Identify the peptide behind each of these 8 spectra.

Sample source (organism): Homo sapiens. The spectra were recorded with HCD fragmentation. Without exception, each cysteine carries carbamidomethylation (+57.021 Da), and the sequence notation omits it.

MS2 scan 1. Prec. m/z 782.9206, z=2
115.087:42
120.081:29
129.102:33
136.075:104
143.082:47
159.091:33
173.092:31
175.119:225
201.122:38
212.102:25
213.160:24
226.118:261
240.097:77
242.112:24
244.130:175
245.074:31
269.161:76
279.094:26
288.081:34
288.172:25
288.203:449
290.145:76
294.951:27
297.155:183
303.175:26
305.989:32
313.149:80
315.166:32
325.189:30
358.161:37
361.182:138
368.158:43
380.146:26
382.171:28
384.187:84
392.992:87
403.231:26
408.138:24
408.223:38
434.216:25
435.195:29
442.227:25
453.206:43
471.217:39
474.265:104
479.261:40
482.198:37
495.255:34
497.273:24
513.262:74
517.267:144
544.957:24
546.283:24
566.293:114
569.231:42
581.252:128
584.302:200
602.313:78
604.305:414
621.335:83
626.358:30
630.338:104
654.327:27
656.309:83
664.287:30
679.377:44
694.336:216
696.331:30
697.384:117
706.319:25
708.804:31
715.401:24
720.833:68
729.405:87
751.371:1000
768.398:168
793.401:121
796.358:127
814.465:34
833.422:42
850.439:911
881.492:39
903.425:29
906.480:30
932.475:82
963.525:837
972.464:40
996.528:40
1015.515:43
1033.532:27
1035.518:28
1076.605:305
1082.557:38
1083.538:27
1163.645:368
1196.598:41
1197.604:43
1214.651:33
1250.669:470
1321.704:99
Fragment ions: a2 = 115.087, Imm-F = 120.081, b2 = 143.082, int. AT = 173.092, y1 = 175.119, int. SL = 201.122, int. LV = 213.160, b3-H2O = 226.118, b3 = 244.130, y2 = 288.203, b4-H2O = 297.155, b4 = 315.166, b5-H2O = 384.187, y3 = 403.231, b6-H2O = 471.217, y4 = 517.267, b7-H2O = 584.302, b7 = 602.313, y5 = 604.305, b8-H2O = 697.384, b8 = 715.401, y6 = 751.371, b9 = 814.465, y7-NH3 = 833.422, y7 = 850.439, y8 = 963.525, y9 = 1076.605, y10 = 1163.645, y11 = 1250.669, y12 = 1321.704
Leading candidate: AATASSLLVFSNDLR - firm, 99%
Precursor error: +0.6 ppm
Explained intensity: 64%
Neutral mass: 1563.827 Da

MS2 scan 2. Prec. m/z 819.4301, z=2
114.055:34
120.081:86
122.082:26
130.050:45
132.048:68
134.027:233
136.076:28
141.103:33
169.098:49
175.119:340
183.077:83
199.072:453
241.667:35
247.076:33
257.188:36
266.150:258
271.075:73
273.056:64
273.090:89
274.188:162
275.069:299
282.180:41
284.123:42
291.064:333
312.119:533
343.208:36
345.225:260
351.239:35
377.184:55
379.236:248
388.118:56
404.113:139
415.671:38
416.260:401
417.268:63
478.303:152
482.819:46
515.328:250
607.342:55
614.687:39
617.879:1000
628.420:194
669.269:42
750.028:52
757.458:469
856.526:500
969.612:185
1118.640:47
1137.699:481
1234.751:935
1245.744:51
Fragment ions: int. PA-CO = 141.103, int. PA = 169.098, y1 = 175.119, int. PPA = 266.150, y2 = 274.188, int. PAL = 282.180, y3 = 345.225, y7++ = 379.236, y4 = 416.260, int. PPALV = 478.303, y5 = 515.328, int. PPALVE = 607.342, y12++ = 617.879, y6 = 628.420, b6 = 669.269, y7 = 757.458, y8 = 856.526, y9 = 969.612, y11 = 1137.699, y12 = 1234.751
Leading candidate: [+43.0058]-ACEPPALVELVAAVR - good, 90%
Precursor error: -9.2 ppm
Explained intensity: 65%
Neutral mass: 1636.846 Da

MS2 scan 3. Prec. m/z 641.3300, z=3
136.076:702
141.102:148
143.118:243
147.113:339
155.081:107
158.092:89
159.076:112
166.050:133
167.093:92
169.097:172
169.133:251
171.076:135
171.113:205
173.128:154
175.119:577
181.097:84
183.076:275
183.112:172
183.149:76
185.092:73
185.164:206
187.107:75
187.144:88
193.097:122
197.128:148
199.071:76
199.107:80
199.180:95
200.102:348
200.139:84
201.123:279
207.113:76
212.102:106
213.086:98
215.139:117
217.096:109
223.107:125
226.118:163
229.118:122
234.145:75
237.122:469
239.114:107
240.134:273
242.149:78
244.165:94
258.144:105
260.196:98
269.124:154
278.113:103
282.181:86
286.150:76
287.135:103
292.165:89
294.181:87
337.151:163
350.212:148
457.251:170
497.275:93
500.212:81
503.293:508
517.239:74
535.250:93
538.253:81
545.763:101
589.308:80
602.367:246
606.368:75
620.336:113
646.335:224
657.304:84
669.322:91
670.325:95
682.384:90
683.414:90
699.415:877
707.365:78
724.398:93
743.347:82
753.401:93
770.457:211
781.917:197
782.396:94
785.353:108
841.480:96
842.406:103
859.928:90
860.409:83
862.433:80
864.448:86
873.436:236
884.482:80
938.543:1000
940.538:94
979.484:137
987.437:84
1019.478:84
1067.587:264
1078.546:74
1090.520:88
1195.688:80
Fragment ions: Imm-Y = 136.076, y1-NH3 = 158.092, y1 = 175.119, b2-NH3 = 183.076, b2 = 200.102, int. PAA = 240.134, b3-H2O = 269.124, int. YGG = 278.113, y2-NH3 = 286.150, b3 = 287.135, y6++ = 350.212, y4 = 503.293, y5 = 602.367, y6-NH3 = 682.384, y6 = 699.415, y7 = 770.457, y8 = 841.480, y9 = 938.543, y10 = 1067.587, y11 = 1195.688
Leading candidate: AQSYGGYKEPAAPVSIQR - firm, 99%
Precursor error: -0.6 ppm
Explained intensity: 39%
Neutral mass: 1920.968 Da

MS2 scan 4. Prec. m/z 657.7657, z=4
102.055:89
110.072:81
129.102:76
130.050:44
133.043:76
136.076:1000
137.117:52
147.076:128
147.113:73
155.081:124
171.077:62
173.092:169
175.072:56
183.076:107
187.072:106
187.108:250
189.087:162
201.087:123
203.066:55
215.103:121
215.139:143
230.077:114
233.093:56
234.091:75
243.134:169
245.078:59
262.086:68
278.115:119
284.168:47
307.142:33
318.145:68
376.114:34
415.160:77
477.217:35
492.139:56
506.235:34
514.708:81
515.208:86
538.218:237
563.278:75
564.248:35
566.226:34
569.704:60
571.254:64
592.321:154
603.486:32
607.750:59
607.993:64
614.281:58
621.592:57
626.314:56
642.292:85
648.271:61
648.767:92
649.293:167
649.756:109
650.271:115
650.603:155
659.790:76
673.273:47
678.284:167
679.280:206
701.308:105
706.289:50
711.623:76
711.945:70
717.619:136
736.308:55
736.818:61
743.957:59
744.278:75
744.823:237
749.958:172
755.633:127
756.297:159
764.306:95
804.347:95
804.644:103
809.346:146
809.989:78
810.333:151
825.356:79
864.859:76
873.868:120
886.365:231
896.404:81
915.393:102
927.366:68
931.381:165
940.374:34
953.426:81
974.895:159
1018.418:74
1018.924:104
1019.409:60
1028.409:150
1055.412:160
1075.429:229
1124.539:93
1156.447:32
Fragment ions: a1 = 102.055, Imm-H = 110.072, y1-NH3 = 130.050, Imm-C(cam) = 133.043, Imm-Y = 136.076, y1 = 147.076, a2 = 173.092, b2-H2O = 183.076, b2 = 201.087, y9++ = 477.217, y4 = 515.208, y11++ = 614.281, y18+++ = 650.271, y18+++ M+1 = 650.603, y19+++ = 679.280, y13++ = 701.308, y20+++ = 717.619, y14-NH3++ = 736.308, y14++ = 744.823, y21+++ = 755.633, y15++ = 809.346, y22+++ = 809.989, y16-H2O++ = 864.859, y16++ = 873.868, y8 = 896.404, y17++ = 931.381, y9 = 953.426, y18++ = 974.895, y19++ = 1018.418, y19++ M+1 = 1018.924
Leading candidate: EAYNDSSDEESSSHHGPGVQCAHQ - firm, 99%
Precursor error: +4.6 ppm
Explained intensity: 39%
Neutral mass: 2627.034 Da

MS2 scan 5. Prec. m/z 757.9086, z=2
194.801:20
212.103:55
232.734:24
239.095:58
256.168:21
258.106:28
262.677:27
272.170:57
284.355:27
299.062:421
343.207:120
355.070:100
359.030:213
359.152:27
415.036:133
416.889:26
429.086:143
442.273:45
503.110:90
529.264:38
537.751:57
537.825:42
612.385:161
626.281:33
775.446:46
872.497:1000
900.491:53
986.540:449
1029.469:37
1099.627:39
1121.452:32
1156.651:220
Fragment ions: b3-H2O = 212.103, int. AEG = 258.106, y2 = 272.170, y3 = 343.207, b4 = 359.152, y4 = 442.273, b6 = 529.264, y6 = 612.385, b7-NH3 = 626.281, y7 = 775.446, y8 = 872.497, y9 = 986.540, y10 = 1099.627, y11 = 1156.651
Leading candidate: ASAEGLNPYGLVAPR - firm, 99%
Precursor error: +9.1 ppm
Explained intensity: 60%
Neutral mass: 1513.803 Da

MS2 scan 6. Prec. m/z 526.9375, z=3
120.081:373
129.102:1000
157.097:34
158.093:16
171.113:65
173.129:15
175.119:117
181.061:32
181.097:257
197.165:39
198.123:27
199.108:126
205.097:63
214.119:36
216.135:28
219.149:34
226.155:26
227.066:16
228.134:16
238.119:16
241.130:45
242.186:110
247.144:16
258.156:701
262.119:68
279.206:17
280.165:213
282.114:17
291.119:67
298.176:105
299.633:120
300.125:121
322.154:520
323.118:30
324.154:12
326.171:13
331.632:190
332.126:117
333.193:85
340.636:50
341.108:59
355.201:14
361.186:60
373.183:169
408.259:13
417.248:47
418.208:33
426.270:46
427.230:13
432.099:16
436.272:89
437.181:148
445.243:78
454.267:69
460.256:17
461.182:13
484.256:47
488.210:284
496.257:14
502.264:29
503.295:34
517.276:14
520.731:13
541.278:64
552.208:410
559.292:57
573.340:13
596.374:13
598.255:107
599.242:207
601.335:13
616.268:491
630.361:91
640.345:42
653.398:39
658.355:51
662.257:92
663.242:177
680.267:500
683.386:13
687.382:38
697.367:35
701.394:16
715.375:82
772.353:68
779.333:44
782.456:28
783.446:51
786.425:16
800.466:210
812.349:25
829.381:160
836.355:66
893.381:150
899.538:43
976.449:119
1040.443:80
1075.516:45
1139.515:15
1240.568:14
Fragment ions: Imm-F = 120.081, y1-NH3 = 158.093, y1 = 175.119, int. GGV = 214.119, b2 = 242.186, y2-CH4SO = 258.156, int. FGG = 262.119, int. PTV-H2O = 280.165, int. PTV = 298.176, y2 = 322.154, y5-H2O++ = 331.632, y5-NH3++ = 332.126, y5++ = 340.636, int. VFGG = 361.186, y3-CH4SO = 373.183, int. KPTV = 426.270, y3 = 437.181, int. PTVF = 445.243, y4-CH4SO = 488.210, int. PTVFG = 502.264, y9++ = 520.731, y4 = 552.208, int. PTVFGG = 559.292, y5-CH4SO = 616.268, y5-H2O = 662.257, y5-NH3 = 663.242, y5 = 680.267, y6 = 779.333, b8-H2O = 782.456, b8-NH3 = 783.446, b8 = 800.466, y8-CH4SO = 829.381, y7 = 836.355, y8 = 893.381, b9 = 899.538, y9-CH4SO = 976.449, y9 = 1040.443, y10-CH4SO = 1075.516, y10 = 1139.515, y11 = 1240.568
Leading candidate: IKPTVFGGVQDDM[+15.9949]R - firm, 99%
Precursor error: +2.2 ppm
Explained intensity: 62%
Neutral mass: 1577.791 Da

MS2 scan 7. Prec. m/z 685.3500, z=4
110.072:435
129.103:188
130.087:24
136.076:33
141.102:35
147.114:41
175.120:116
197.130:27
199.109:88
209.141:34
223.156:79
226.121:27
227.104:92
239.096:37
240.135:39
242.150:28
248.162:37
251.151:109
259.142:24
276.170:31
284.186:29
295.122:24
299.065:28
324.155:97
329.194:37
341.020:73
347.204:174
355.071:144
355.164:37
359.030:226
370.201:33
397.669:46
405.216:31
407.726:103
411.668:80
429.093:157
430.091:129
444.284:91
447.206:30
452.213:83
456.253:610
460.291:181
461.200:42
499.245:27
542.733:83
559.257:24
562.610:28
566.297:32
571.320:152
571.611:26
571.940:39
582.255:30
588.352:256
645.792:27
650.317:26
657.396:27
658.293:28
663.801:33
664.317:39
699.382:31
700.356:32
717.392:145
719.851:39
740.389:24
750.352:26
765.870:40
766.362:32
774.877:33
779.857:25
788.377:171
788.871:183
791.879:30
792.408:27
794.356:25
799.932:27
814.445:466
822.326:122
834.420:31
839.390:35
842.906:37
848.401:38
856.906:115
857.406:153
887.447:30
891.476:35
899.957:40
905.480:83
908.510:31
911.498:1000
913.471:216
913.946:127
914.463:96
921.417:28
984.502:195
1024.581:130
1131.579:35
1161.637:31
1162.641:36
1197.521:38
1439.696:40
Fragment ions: Imm-H = 110.072, Imm-Y = 136.076, y1 = 175.120, int. PE-CO = 199.109, int. LH-CO = 223.156, int. PE = 227.104, int. LQ = 242.150, int. LH = 251.151, y2-NH3 = 259.142, y2 = 276.170, int. PPE = 324.155, y3-H2O = 329.194, y3 = 347.204, int. PEQ = 355.164, int. YLQ = 405.216, y7++ = 407.726, int. PPEQ = 452.213, y8++ = 456.253, y4 = 460.291, y5-NH3 = 571.320, y5 = 588.352, b11++ = 664.317, y6-H2O = 699.382, y6-NH3 = 700.356, y6 = 717.392, y7 = 814.445, y15++ = 908.510, y8 = 911.498, precursor+++ = 913.471, b15++ = 914.463, y9 = 1024.581, y10 = 1161.637, y10 M+1 = 1162.641
Leading candidate: CGPEKDHVYLQLHHLPPEQLATR - good, 90%
Precursor error: -1.8 ppm
Explained intensity: 56%
Neutral mass: 2737.371 Da

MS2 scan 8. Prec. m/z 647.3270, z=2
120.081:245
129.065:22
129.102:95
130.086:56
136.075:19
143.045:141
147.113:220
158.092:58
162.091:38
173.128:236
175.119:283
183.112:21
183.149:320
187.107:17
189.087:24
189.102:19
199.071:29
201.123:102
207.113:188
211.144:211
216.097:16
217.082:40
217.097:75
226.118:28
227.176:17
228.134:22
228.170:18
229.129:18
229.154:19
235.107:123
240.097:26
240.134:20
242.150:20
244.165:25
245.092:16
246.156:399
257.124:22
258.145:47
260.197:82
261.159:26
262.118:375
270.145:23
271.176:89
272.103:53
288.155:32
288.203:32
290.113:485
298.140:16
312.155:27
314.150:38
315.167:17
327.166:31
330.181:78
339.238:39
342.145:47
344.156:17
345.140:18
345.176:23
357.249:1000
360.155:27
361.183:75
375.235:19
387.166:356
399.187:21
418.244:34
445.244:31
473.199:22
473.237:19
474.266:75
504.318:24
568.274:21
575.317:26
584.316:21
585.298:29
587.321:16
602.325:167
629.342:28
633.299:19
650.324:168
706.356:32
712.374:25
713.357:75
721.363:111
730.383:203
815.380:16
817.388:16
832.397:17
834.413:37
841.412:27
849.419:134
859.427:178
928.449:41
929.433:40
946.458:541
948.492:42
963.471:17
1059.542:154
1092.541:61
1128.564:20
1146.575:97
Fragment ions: Imm-F = 120.081, y1-NH3 = 158.092, y1 = 175.119, a2 = 207.113, b2-H2O = 217.097, y2-NH3 = 229.129, b2 = 235.107, y2 = 246.156, int. SLS-H2O = 270.145, int. SLS = 288.155, b3-H2O = 330.181, y3-NH3 = 344.156, int. SEQ = 345.140, y3 = 361.183, int. SEQQ = 473.199, y4 = 474.266, y5-H2O = 584.316, y5-NH3 = 585.298, y5 = 602.325, y6-H2O = 712.374, y6-NH3 = 713.357, y6 = 730.383, y7-H2O = 841.412, y7 = 859.427, y8-H2O = 928.449, y8-NH3 = 929.433, y8 = 946.458, y9 = 1059.542, y10-H2O = 1128.564, y10 = 1146.575
Leading candidate: FSLSEQQLDAR - firm, 99%
Precursor error: +2.6 ppm
Explained intensity: 38%
Neutral mass: 1292.639 Da